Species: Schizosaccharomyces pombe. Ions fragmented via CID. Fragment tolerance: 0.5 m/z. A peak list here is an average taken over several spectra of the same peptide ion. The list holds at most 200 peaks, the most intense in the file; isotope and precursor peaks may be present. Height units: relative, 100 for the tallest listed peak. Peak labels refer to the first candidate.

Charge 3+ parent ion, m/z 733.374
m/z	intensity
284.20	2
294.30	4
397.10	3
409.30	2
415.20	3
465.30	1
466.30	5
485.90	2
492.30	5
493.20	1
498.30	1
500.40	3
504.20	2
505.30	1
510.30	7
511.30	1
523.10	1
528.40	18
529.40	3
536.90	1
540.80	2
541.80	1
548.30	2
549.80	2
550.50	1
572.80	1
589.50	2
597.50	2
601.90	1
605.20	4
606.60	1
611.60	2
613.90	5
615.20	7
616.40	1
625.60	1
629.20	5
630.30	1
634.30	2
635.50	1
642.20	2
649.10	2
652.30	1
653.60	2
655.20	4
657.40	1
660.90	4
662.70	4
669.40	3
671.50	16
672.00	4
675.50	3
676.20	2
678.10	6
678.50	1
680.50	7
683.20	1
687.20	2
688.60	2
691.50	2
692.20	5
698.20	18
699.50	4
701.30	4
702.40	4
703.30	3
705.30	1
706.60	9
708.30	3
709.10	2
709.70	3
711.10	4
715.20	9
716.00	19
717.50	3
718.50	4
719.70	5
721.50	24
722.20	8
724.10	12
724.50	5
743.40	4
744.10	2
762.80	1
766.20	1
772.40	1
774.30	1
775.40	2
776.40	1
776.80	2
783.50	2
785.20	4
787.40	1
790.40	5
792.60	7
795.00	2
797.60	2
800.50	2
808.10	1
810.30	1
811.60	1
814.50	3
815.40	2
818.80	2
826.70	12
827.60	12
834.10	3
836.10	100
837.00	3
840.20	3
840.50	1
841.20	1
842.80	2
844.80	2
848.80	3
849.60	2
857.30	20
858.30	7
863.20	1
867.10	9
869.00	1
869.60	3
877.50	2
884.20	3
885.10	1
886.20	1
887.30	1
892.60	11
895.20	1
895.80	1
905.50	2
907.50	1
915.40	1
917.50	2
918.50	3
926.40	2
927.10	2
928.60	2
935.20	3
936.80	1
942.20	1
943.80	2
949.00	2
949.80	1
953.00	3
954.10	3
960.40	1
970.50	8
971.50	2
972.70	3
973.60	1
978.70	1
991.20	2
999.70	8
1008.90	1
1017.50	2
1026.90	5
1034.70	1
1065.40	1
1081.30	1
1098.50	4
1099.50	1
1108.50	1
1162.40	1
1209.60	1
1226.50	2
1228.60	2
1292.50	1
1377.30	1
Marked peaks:
ion	m/z
y14++	836.10
y7+	857.30
b5+	528.40
b12++	671.50
y15++	892.60
b15++	867.10
y8+	970.50
y7+ isotope	858.30
b5-H2O+	510.30
y4+	466.30
y10++	613.90
y5+	629.20
y2+	294.30
y9+	1098.50
b5+ isotope	529.40
b4+	415.20
b11+	1228.60
y8+ isotope	971.50
y16++	949.00
y5+ isotope	630.30
b5-H2O+ isotope	511.30
y9+ isotope	1099.50
Interpretation: LSTLISQTQQQLNNYGDFK, high
Mods: none | Molecular formula: C96H152N26O33 | Calculated monoisotopic mass: 2197.1015 Da | Backbone bonds with an ion: 10 of 18 | From protein: Dynamin-related protein dnm1 (dnm1, Q09748) | Taxon: Schizosaccharomyces pombe